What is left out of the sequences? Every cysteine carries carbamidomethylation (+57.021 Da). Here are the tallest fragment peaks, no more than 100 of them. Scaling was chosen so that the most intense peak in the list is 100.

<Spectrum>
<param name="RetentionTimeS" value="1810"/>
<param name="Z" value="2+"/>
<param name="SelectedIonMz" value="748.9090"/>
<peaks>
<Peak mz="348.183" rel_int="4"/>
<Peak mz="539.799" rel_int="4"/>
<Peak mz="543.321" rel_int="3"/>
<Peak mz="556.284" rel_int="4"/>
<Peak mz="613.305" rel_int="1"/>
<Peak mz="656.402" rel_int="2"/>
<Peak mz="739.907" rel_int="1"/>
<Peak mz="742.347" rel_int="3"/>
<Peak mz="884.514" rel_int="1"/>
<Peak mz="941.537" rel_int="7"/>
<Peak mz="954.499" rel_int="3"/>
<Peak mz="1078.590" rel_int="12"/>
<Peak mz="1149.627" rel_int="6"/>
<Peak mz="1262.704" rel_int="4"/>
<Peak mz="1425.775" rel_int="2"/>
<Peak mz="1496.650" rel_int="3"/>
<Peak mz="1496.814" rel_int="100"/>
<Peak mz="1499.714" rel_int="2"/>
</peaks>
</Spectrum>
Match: AYIAHGEVLPVATR
Confidence in the match: 99%
Not ruled out: none
Molecular formula: C68H109N19O19
Calculated mass: 1495.8147 Da
Precursor error: -7.5 ppm
Intensity explained: 94%
Neutral mass: 1495.803 Da
Peak annotations:
* 539.799 = y10^2
* 543.321 = y5
* 556.284 = b5
* 613.305 = b6
* 656.402 = y6
* 739.907 = precursor-H2O^2
* 742.347 = b7
* 884.514 = y8
* 941.537 = y9
* 954.499 = b9
* 1078.590 = y10
* 1149.627 = y11
* 1262.704 = y12
* 1425.775 = y13
* 1496.814 = precursor

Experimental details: The digesting enzyme was trypsin.